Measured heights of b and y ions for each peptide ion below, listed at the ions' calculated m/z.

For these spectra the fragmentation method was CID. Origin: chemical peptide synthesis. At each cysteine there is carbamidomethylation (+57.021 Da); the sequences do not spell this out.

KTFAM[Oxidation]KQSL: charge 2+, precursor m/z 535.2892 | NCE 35
219.13 25 y2
230.15 21 b2
347.19 12 y3
377.22 12 b3
420.72 8 y7²⁺
426.23 38 b7²⁺
448.26 21 b4
469.74 92 b8²⁺
471.24 17 y8²⁺
475.29 42 y4
595.29 42 b5
622.32 33 y5
693.36 38 y6
723.39 83 b6
840.43 71 y7
851.44 21 b7
941.48 100 y8

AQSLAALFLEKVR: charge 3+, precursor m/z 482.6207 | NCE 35
200.10 9 b2
287.14 2 b3
452.78 3 y7²⁺
471.26 37 b5
523.82 8 y9²⁺
580.36 14 y10²⁺
623.88 100 y11²⁺

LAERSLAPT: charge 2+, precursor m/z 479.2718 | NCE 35
185.13 3 b2
217.12 48 y2
288.16 11 y3
387.21 2 y7²⁺
419.74 30 b8²⁺
422.73 1 y8²⁺
470.27 100 b4
644.37 1 y6
670.39 19 b6
741.43 80 b7
773.42 6 y7
838.48 5 b8

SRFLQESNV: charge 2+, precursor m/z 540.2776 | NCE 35
232.13 21 y2
244.14 15 b2
319.16 23 y3
381.20 6 b6²⁺
391.21 6 b3
424.72 10 b7²⁺
448.20 44 y4
481.74 100 b8²⁺
504.29 50 b4
576.26 31 y5
632.35 92 b5
689.35 4 y6
761.39 62 b6
836.41 23 y7
848.43 54 b7
962.47 19 b8

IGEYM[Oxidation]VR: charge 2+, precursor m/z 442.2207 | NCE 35
171.11 13 b2
175.12 4 y1
292.65 17 y4²⁺
300.16 8 b3
357.17 18 y5²⁺
385.68 100 y6²⁺
421.22 4 y3
584.29 60 y4
709.32 3 b6
713.33 19 y5
770.35 34 y6